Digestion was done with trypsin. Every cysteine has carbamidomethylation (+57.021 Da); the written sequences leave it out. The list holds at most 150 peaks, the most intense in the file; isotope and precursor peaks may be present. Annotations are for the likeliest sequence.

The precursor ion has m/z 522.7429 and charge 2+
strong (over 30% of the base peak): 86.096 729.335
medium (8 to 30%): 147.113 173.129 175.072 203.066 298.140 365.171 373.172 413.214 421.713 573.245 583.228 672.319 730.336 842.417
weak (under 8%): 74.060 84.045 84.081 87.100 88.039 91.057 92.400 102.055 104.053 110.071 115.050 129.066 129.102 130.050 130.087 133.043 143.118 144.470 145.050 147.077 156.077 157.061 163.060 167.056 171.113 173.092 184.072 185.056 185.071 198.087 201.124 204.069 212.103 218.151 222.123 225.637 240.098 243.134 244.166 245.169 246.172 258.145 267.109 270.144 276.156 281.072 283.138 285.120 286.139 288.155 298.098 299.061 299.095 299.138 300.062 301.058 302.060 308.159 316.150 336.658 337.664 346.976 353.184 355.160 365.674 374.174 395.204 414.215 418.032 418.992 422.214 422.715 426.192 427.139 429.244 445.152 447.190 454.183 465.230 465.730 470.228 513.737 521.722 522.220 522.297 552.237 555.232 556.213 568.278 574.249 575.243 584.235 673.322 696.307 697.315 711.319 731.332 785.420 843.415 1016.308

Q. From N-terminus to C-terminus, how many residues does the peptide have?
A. Peptide length = 9 residues.

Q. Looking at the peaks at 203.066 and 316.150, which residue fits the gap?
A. The spacing comes out at 113.084. That corresponds to leucine or isoleucine (L/I), residue mass 113.084.

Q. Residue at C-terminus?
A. Lysine, i.e. K.

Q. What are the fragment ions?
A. y1 +K at 147.11, y2 +E at 276.16, y3 +H at 413.21, y4 +C at 573.25, y5 +V at 672.32, y5 2+ at 336.66, y6 +G at 729.34, y6 2+ at 365.17, y7 +L at 842.42, y7 2+ at 421.71, y8 2+ +S at 465.23, b2 +DS at 203.07, b3 +L at 316.15, b4 +G at 373.17, y1-H2O at 129.10, y1-NH3 at 130.09, y2-H2O at 258.15, y3-H2O at 395.20, y4-H2O at 555.23, y4-NH3 at 556.21, y6-H2O at 711.32, b2-H2O at 185.06, b3-H2O at 298.14, b4-H2O at 355.16, a1 at 88.04, a2 at 175.07, a3 at 288.16, p-H2O 2+ at 513.74, internal LG-CO at 143.12, internal LG at 171.11, internal SL-CO at 173.13, internal SL at 201.12, internal HE at 267.11, internal CH at 298.10, internal CHE at 427.14, internal GVCH at 454.18, immonium E-H2O at 84.05, immonium K-NH3 at 84.08, immonium L/I at 86.10, immonium E at 102.06, immonium H at 110.07, immonium C(cam) at 133.04, immonium L/I isotope at 87.10, b2 isotope at 204.07, y6 2+ isotope at 365.67, b4 isotope at 374.17, y3 isotope at 414.22, y7 2+ isotope at 422.21, y7 2+ 2nd isotope at 422.72, y8 2+ isotope at 465.73, y4 isotope at 574.25, y5 isotope at 673.32, y6 isotope at 730.34, y7 isotope at 843.42

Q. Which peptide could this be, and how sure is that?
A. DSLGVCHEK [99%]

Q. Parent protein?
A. Outer membrane protein (C2842_00145, A0AAC8MZ80, Helicobacter pylori), residues 385 to 393; the same sequence is also encoded elsewhere (other genes: 27).

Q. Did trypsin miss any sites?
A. No, none.